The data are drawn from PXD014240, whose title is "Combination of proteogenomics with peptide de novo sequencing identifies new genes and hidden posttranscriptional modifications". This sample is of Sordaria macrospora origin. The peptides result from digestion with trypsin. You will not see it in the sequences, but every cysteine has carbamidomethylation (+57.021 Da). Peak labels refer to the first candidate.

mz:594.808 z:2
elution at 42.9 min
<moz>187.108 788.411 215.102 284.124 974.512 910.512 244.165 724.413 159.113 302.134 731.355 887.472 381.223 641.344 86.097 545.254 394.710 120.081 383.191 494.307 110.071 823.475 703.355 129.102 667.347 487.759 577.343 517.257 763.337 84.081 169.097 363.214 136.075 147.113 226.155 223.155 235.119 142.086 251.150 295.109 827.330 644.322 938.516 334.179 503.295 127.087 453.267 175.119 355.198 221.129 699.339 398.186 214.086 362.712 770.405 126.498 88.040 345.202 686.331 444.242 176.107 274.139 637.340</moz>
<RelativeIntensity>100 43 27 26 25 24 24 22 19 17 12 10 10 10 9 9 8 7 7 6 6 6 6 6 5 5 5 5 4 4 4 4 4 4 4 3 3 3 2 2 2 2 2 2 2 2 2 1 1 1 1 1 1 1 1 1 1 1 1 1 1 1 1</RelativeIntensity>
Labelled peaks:
187.108  a2
788.411  y6
215.102  b2
284.124  b3-H2O
974.512  y8
910.512  y8-CH4SO
244.165  y2
724.413  y6-CH4SO
302.134  b3
887.472  y7
381.223  y3
641.344  y5
86.097  imm L/I
545.254  internal FM(ox)LH
394.710  y6++
120.081  imm F
383.191  b4-H2O
494.307  y4
110.071  imm H
823.475  y7-CH4SO
129.102  y1-H2O
487.759  y8++
577.343  y5-CH4SO
84.081  imm K-NH3
363.214  y3-H2O
147.113  y1
226.155  y2-H2O
223.155  internal LH-CO
235.119  internal HP
251.150  internal LH
295.109  internal FM(ox)
398.186  internal M(ox)LH
362.712  y6-CH4SO++
88.040  a1
444.242  y7++
274.139  a3
Leading candidate: DVSVFM(ox)LHPK, probability 0.99
Molecular formula: C54H85N13O15S
Calculated monoisotopic mass: 1187.6009 Da
Backbone bonds with an ion: 8 of 9
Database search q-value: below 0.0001
Neutral mass: 1187.601 Da